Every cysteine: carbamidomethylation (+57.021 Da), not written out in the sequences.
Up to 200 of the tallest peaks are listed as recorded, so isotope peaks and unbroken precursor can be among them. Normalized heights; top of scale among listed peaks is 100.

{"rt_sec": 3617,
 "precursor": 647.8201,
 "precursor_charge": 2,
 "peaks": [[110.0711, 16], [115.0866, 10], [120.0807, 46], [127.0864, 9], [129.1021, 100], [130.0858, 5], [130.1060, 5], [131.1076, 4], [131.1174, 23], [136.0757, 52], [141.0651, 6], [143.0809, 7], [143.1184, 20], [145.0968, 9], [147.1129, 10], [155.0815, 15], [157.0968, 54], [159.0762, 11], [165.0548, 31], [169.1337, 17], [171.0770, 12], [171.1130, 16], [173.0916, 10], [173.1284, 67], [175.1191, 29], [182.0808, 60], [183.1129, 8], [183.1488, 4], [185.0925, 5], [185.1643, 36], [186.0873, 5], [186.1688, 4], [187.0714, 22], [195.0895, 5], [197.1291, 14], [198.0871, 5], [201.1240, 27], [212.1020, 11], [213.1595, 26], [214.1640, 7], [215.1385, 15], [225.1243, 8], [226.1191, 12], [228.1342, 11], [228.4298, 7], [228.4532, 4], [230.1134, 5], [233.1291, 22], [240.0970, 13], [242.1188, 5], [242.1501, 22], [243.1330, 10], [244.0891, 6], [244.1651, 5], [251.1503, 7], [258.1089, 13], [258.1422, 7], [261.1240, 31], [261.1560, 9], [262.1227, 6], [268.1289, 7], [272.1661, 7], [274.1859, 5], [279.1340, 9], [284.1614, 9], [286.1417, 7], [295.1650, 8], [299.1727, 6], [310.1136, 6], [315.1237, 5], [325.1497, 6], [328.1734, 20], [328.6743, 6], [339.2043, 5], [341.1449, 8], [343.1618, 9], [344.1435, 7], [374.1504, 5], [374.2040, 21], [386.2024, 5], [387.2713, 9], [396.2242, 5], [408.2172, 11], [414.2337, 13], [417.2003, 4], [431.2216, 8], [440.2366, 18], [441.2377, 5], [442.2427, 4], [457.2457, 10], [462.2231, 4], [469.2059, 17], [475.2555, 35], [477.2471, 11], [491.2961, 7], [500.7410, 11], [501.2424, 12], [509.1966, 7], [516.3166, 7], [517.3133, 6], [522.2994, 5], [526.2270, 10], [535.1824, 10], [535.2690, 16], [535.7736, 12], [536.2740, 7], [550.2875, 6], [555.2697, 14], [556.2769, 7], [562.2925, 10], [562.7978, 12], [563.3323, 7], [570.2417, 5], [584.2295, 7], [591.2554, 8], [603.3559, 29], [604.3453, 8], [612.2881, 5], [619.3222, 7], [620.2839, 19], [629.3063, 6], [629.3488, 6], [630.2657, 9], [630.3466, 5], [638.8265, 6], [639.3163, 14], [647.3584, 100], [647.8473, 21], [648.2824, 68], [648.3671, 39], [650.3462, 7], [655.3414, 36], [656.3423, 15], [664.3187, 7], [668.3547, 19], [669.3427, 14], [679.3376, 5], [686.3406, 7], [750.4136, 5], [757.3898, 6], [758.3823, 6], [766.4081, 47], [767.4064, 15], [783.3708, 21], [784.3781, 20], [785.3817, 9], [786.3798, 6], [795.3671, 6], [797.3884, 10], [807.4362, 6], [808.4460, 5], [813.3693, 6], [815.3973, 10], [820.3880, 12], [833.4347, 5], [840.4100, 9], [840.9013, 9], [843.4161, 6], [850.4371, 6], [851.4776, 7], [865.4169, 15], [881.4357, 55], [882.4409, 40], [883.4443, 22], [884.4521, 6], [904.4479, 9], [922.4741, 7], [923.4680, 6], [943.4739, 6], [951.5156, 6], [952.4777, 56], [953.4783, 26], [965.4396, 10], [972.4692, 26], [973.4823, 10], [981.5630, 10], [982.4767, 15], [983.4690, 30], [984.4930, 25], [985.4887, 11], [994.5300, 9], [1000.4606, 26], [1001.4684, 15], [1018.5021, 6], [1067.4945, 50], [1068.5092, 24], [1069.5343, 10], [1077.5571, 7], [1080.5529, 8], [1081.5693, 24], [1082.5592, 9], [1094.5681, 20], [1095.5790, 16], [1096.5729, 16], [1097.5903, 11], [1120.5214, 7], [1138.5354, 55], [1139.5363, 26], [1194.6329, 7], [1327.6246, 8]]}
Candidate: GVADADYSELVR, probability 99%
PTMs: none
Monoisotopic mass: 1293.6201 Da
Mass error: +4.3 ppm
Share of listed intensity explained: 24%
Bond coverage: 9 of 11
Measured neutral mass: 1293.626 Da
Peptide ends: one end was not made by the enzyme
Order taken from the database: G1-V2, Y7-S8
Annotated peaks:
129.10: a2+
130.11: a2+ iso1
136.08: imm(Y)
157.10: b2+
175.12: y1+
228.13: b3+
258.11: int. ADA
274.19: y2+
286.14: int. VAD
325.15: b4-H2O+
343.16: b4+
387.27: y3+
516.32: y4+
766.41: y6+
767.41: y6+ iso1
881.44: y7+
882.44: y7+ iso1
883.44: y7+ iso2
884.45: y7+ iso3
952.48: y8+
953.48: y8+ iso1
1067.49: y9+
1120.52: b11+
1138.54: y10+
1139.54: y10+ iso1

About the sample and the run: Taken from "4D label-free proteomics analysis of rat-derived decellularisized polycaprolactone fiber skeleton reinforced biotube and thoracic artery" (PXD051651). Taxonomy: Rattus norvegicus. Recorded for this sample: material: decellularized polycaprolactone fiber reinforced biotube. Protease used: trypsin. Instrument used: Orbitrap Fusion. Fragmentation used: HCD.